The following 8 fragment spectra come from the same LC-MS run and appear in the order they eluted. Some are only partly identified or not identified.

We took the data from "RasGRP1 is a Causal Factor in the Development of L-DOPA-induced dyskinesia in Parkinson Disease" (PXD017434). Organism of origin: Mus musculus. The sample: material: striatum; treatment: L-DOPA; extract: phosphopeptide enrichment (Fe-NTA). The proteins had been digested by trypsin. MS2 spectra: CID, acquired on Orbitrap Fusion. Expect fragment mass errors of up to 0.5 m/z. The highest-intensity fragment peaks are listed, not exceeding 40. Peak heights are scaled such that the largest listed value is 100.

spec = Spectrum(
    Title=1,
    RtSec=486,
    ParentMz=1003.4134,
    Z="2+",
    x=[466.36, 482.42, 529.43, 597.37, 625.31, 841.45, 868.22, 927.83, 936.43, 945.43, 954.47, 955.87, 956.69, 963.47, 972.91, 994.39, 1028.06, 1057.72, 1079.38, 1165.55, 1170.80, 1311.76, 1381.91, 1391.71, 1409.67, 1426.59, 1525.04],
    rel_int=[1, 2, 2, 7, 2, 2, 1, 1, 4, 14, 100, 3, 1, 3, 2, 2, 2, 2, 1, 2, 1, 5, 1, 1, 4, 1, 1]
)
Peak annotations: y8 at 841.45; y13 at 1409.67; b3 +[TMT6plex]-HDD at 597.37; b6 +GT[Phospho]Q at 963.47; b8 +SD at 1165.55; y13-H3PO4 at 1311.76; b6-H2O at 945.43; prec-H3PO4^2 at 954.47
Possible identities:
1. [TMT6plex]-HDDGT[Phospho]QSDSENAGAHR	70%
2. [TMT6plex]-HDDGTQS[Phospho]DSENAGAHR	15%

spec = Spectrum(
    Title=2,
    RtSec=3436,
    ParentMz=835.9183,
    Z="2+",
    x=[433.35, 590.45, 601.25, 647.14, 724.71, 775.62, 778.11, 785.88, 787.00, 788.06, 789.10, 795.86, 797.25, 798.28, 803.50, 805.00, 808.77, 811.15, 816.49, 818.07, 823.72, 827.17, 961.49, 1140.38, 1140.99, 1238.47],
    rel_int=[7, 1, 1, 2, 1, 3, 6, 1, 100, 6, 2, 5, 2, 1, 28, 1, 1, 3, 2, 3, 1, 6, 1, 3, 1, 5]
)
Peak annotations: y2 +GK[TMT6plex] at 433.35; b8 at 1238.47; prec-H2O^2 at 827.17
Possible identities:
1. [TMT6plex]-QY[Phospho]SQHGLDGK[TMT6plex]	45%
2. [TMT6plex]-QYS[Phospho]QHGLDGK[TMT6plex]	45%

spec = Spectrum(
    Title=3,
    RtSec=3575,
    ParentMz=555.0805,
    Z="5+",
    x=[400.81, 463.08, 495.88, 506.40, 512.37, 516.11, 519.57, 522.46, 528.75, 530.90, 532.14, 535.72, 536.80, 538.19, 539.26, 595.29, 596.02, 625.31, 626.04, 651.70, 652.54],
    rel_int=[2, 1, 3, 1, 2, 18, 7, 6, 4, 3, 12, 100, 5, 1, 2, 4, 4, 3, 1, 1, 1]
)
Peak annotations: b5^2 at 530.90; b6^2 +E at 595.29; prec-H3PO4^5 at 535.72
Possible identities:
1. [TMT6plex]-SK[TMT6plex]EEQELHDIHS[Phospho]T[Phospho]RSK[TMT6plex]	40%
2. [TMT6plex]-SK[TMT6plex]EEQELHDIHS[Phospho]TRS[Phospho]K[TMT6plex]	30%
3. [TMT6plex]-SK[TMT6plex]EEQELHDIHST[Phospho]RS[Phospho]K[TMT6plex]	10%

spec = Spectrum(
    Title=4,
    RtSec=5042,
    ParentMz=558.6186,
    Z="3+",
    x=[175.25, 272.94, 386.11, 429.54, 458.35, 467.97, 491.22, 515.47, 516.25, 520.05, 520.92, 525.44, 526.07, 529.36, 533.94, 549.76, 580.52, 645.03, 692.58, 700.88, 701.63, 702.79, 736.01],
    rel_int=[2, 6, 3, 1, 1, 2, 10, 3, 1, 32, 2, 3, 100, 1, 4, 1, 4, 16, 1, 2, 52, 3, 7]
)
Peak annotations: y2 +SS[Phospho] at 272.94; y3 +I at 386.11; b6^2 at 580.52; b7^2 +E at 645.03; b8^2 +I at 701.63; b9-H2O^2 at 736.01; prec-H3PO4^3 at 526.07
Possible identities:
1. [TMT6plex]-LNK[TMT6plex]TDEEISS[Phospho]	50%
2. [TMT6plex]-LNK[TMT6plex]TDEEIS[Phospho]S	40%

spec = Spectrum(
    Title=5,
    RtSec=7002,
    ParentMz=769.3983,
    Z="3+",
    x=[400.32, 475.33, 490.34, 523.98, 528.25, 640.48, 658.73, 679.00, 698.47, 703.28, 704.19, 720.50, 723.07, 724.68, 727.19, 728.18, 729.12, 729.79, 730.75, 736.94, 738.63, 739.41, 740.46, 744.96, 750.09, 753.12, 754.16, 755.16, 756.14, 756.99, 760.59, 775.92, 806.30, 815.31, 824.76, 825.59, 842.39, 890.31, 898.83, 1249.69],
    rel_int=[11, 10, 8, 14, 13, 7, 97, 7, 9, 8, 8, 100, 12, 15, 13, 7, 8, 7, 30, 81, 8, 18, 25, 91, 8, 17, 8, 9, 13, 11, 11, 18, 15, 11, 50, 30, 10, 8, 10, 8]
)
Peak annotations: y4 at 400.32; y6 +GA at 528.25; y18^2 at 824.76; b4 at 658.73; b8^2 at 523.98; b16^2 at 890.31; y16-H3PO4^2 at 679.00; b4-H2O at 640.48; prec-H3PO4^3 at 736.94
Possible identities:
1. [TMT6plex]-LESVPPPPPS[Phospho]PSAAAAGAPGAR	55%
2. [TMT6plex]-LESVPPPPPSPS[Phospho]AAAAGAPGAR	35%

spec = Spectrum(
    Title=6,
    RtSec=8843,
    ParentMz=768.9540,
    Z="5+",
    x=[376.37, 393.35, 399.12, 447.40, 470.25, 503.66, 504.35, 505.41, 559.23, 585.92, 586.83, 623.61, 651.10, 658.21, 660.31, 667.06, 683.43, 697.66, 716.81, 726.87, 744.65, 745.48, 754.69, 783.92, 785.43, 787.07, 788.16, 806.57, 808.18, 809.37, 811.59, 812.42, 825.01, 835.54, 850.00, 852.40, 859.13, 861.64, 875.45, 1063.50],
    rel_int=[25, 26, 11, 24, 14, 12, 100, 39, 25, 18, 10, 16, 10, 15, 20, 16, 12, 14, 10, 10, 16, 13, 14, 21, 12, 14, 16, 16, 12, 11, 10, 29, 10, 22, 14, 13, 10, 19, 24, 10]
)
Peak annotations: y1 +K[TMT6plex] at 376.37; y2 +A at 447.40; y3 +G at 504.35; y6 +PAL at 785.43; y6^2 at 393.35; y10^2 at 585.92; b6 at 559.23; b7 +T at 660.31; b9 +QS at 875.45; b5-H2O at 470.25; y3 iso1 at 505.41
Possible identities:
1. [Acetyl]-AESSAATQSPSVSSSSSGAEPSALGGGGGS[Phospho]PGAC[Carbamidomethyl]PALGAK[TMT6plex]	40%
2. [Acetyl]-AESSAATQSPS[Phospho]VSSSSSGAEPSALGGGGGSPGAC[Carbamidomethyl]PALGAK[TMT6plex]	5%
3. [Acetyl]-AESSAATQS[Phospho]PSVSSSSSGAEPSALGGGGGSPGAC[Carbamidomethyl]PALGAK[TMT6plex]	5%
4. [Acetyl]-AESSAATQSPSVSSSS[Phospho]SGAEPSALGGGGGSPGAC[Carbamidomethyl]PALGAK[TMT6plex]	5%

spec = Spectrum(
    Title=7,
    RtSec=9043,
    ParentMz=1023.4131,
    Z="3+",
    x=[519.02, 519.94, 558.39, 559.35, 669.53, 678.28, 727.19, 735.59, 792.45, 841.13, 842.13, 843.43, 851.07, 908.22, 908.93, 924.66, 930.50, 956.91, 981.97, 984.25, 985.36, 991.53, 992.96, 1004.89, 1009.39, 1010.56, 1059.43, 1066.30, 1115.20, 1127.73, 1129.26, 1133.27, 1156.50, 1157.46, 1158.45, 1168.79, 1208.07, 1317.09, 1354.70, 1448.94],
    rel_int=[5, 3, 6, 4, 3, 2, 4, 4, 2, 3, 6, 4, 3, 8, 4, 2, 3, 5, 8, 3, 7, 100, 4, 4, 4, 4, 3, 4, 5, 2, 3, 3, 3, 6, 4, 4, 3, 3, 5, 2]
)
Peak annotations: y4 at 558.39; y9 at 1009.39; y10 +F at 1156.50; b13^2 at 956.91; y9-H2O at 991.53; b9-H3PO4 at 1354.70; b10-H3PO4^2 at 735.59; b13-H3PO4^2 at 908.22; b21-H3PO4^2 at 1317.09
Possible identities:
1. [TMT6plex]-SYS[Phospho]RFEEEDDDDDFPAPADGYYR	60%
2. [TMT6plex]-S[Phospho]YSRFEEEDDDDDFPAPADGYYR	40%

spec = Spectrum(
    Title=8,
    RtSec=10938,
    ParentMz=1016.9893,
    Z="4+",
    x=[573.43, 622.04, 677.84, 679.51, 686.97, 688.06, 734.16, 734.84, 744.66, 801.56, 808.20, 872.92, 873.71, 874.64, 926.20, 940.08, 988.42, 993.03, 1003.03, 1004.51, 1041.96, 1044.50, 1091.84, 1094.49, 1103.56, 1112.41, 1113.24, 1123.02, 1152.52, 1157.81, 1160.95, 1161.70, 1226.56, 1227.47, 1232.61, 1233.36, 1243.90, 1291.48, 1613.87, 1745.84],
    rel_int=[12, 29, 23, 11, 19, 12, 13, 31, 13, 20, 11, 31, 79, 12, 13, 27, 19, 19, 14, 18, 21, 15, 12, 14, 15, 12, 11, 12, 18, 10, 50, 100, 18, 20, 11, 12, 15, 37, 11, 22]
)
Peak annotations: y5 at 744.66; y6 +G at 801.56; y10^2 at 622.04; y11^2 +D at 679.51; y16^2 at 940.08; y17^2 +E at 1004.51; y20^2 +PES at 1160.95; y21^2 +M at 1226.56; b3 +[TMT6plex]-EVD at 573.43; b8 at 1044.50; b9 +L at 1157.81; b13 at 1613.87; b14^2 +M at 872.92; b18^2 at 1094.49; b19^2 +G at 1123.02; y19-H2O^2 at 1103.56; y19^2 or y20-H3PO4^2 at 1112.41
Possible identities:
1. [TMT6plex]-EVDPSTGELQSLQMPESEGPS[Phospho]SLDPSQEGPTGLK[TMT6plex]	40%
2. [TMT6plex]-EVDPSTGELQSLQMPESEGPSS[Phospho]LDPSQEGPTGLK[TMT6plex]	35%
3. [TMT6plex]-EVDPSTGELQSLQMPES[Phospho]EGPSSLDPSQEGPTGLK[TMT6plex]	10%